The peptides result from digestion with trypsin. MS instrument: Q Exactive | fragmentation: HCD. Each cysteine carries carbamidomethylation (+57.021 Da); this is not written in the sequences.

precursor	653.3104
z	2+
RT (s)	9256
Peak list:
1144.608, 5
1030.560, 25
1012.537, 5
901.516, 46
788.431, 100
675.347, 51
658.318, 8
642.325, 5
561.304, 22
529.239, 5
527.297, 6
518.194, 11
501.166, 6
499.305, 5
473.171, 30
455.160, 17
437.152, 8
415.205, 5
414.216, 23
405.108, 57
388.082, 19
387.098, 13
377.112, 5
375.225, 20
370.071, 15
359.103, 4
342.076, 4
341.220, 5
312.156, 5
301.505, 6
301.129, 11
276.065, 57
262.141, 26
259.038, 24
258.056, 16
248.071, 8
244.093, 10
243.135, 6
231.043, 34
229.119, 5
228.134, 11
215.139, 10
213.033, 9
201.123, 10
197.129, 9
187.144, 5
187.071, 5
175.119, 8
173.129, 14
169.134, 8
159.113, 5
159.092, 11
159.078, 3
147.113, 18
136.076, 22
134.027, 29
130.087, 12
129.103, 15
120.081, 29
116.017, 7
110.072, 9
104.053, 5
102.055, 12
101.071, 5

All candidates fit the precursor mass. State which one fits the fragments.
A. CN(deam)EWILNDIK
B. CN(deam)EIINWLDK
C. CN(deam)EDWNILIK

B, peptide CN(deam)EIINWLDK.

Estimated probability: 99%
Peak identities: {"102.055": "E immonium", "129.103": "y(1)-H2O", "130.087": "y(1)-NH3", "147.113": "y(1)", "159.092": "W immonium", "201.123": "LD-CO internal", "215.139": "EI-CO internal", "228.134": "IN internal", "229.119": "LD internal", "243.135": "EI internal", "248.071": "a(2)", "258.056": "b(2)-H2O", "259.038": "b(2)-NH3", "262.141": "y(2)", "276.065": "b(2)", "301.129": "NW internal", "341.220": "IIN internal", "375.225": "y(3)", "377.112": "a(3)", "387.098": "b(3)-H2O", "388.082": "b(3)-NH3", "405.108": "b(3)", "414.216": "INW internal", "501.166": "b(4)-NH3", "518.194": "b(4)", "527.297": "IINW internal", "529.239": "NWLD internal", "561.304": "y(4)", "658.318": "y(5)-NH3", "675.347": "y(5)", "788.431": "y(6)", "901.516": "y(7)", "1030.560": "y(8)"}